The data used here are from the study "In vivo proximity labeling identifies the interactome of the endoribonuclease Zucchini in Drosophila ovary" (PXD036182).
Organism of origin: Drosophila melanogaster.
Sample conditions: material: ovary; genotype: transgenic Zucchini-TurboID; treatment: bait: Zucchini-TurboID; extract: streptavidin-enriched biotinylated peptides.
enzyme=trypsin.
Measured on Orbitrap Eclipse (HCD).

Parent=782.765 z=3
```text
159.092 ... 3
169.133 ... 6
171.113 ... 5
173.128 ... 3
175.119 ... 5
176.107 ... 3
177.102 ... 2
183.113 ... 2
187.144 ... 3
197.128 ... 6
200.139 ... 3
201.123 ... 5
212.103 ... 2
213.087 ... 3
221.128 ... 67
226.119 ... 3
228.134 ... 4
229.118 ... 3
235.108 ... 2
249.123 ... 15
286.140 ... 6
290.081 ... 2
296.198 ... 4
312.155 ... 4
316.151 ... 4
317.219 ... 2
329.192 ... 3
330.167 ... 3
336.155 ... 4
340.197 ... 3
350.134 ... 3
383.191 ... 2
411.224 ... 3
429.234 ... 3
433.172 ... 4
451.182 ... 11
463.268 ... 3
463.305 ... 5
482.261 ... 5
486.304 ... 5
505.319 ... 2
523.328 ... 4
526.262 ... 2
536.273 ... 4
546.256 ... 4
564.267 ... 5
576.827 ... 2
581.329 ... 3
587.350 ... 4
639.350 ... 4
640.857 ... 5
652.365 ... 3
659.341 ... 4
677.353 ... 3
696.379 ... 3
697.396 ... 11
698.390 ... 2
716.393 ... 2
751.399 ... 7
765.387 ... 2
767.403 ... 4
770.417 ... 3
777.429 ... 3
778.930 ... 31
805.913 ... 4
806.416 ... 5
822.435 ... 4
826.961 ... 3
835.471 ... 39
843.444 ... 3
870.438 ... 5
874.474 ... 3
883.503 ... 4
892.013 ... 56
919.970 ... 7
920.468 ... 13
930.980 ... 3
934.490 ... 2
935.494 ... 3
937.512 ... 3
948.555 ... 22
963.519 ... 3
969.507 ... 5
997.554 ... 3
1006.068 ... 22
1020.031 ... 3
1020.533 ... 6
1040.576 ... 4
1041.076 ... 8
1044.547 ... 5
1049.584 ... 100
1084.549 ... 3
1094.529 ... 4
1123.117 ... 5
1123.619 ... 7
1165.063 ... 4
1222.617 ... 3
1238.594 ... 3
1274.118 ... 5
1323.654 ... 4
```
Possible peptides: {"TFSDILLYIQRTKQLYSTR": "99%"}
Formula: C107H172N28O31 | Theoretical neutral mass: 2345.2743 Da | Intensity explained: 68% | Protein: Eukaryotic translation initiation factor 3 subunit L (eIF3l, Q9VTU4) | Location: 306-324 | Observed mass: 2345.273 Da | Residues whose order the peaks leave open: R11-K13, Y16-T18
Marked peaks: 175.12 = y_1, 526.26 = y_4, 639.35 = y_5, 767.40 = y_6, 576.83 = y_9^2, 640.86 = y_10^2, 697.40 = y_11^2, 778.93 = y_12^2, 835.47 = y_13^2, 892.01 = y_14^2, 948.56 = y_15^2, 1006.07 = y_16^2, 1049.58 = y_17^2, 1123.12 = y_18^2, 249.12 = b_2, 336.16 = b_3, 451.18 = b_4, 564.27 = b_5, 677.35 = b_6, 770.42 = y_12-NH3^2, 826.96 = y_13-NH3^2, 883.50 = y_14-NH3^2, 997.55 = y_16-NH3^2, 1040.58 = y_17-H2O^2, 1041.08 = y_17-NH3^2, 433.17 = b_4-H2O, 546.26 = b_5-H2O, 659.34 = b_6-H2O, 935.49 = b_8-H2O, 221.13 = a_2, 536.27 = a_5, 201.12 = int DI-CO, 229.12 = int DI, 235.11 = int FS, 316.15 = int SDI, 350.13 = int FSD, 429.23 = int SDIL, 1123.62 = y_18^2+i